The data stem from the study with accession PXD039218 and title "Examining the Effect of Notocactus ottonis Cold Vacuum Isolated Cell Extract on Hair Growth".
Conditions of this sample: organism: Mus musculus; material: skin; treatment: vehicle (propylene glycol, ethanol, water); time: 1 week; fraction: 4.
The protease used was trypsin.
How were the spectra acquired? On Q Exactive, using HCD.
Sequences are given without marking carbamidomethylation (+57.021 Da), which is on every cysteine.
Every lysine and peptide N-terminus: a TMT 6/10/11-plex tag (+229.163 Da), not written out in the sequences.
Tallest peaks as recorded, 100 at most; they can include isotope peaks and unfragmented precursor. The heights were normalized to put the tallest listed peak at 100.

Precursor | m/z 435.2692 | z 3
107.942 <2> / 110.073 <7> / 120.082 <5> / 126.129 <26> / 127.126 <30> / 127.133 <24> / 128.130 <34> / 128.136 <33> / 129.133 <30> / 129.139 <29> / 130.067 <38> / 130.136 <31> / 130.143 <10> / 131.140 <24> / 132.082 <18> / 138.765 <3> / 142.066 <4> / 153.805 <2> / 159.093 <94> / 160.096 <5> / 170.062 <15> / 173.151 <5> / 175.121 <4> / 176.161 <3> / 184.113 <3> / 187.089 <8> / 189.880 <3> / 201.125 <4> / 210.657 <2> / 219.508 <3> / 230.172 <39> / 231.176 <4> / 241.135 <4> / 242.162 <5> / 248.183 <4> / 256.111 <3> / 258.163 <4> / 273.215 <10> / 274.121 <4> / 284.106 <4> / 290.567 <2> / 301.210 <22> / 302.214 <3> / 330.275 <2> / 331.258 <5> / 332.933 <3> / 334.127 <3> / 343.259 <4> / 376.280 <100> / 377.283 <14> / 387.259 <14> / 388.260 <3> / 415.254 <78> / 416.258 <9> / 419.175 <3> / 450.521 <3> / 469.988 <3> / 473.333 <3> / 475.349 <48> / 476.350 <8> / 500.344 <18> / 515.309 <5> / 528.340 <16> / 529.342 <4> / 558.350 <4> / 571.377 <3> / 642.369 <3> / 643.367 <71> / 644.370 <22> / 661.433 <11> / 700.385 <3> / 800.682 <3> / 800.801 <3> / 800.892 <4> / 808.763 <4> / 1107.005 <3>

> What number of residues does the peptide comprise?
7 residues in total.

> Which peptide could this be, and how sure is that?
ANIDWVK
Match probability: 99%

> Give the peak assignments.
376.280 y1, 159.093 imm(W), 415.254 b2, 643.367 b4, 475.349 y2, 230.172 intact tag, 128.130 reporter, 128.136 reporter, 130.136 reporter, 127.126 reporter, 129.133 reporter, 129.139 reporter, 126.129 reporter, 127.133 reporter, 131.140 reporter, 644.370 b4+i, 301.210 b1, 500.344 a3, 528.340 b3, 377.283 y1+i, 387.259 a2, 661.433 y3, 130.143 reporter, 273.215 a1, 416.258 b2+i, 476.350 y2+i, 160.096 imm(W)+i, 529.342 b3+i, 231.176 intact tag+i, 302.214 b1+i, 388.260 a2+i

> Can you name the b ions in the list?
b1, b2, b3 and b4.

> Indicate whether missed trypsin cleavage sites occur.
No.

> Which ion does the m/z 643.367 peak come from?
Identity of m/z 643.367: b4 - the first 4 residues (ANID), charge 1+.

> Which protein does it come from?
Aminopeptidase N (Anpep, P97449, Mus musculus), residues 945 to 951.